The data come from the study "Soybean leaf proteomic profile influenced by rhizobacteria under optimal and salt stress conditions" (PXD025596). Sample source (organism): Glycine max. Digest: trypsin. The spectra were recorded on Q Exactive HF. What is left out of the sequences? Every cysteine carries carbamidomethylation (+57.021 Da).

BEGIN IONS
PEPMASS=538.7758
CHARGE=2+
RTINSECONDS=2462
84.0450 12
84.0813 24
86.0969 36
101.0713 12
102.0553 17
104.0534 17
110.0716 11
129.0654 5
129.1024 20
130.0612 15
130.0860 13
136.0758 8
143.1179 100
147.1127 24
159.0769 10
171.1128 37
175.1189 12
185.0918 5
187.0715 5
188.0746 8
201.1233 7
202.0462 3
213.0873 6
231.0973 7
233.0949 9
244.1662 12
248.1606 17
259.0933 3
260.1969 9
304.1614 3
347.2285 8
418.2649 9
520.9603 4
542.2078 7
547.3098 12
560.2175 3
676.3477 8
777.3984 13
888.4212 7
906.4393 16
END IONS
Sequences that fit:
1. AVETEEAVTK, almost certain, 99%
Monoisotopic mass: 1075.5397 Da | Mass error: -2.5 ppm | Protein: EF-hand domain-containing protein (GLYMA_12G227800, I1LV45) | Residues: 481-490 | Neutral mass: 1075.537 Da | Residues whose order the peaks leave open: A1-V2
Fragment ions:
m/z 147.1127: y1
m/z 248.1606: y2
m/z 347.2285: y3
m/z 418.2649: y4
m/z 547.3098: y5
m/z 676.3477: y6
m/z 777.3984: y7
m/z 906.4393: y8
m/z 171.1128: b2
m/z 129.1024: y1-H2O
m/z 130.0860: y1-NH3
m/z 888.4212: y8-H2O
m/z 143.1179: a2
m/z 201.1233: internal-VT
m/z 213.0873: internal-ET-H2O
m/z 231.0973: internal-ET
m/z 259.0933: internal-EE
m/z 84.0450: immonium E-H2O
m/z 84.0813: immonium K-NH3
m/z 102.0553: immonium E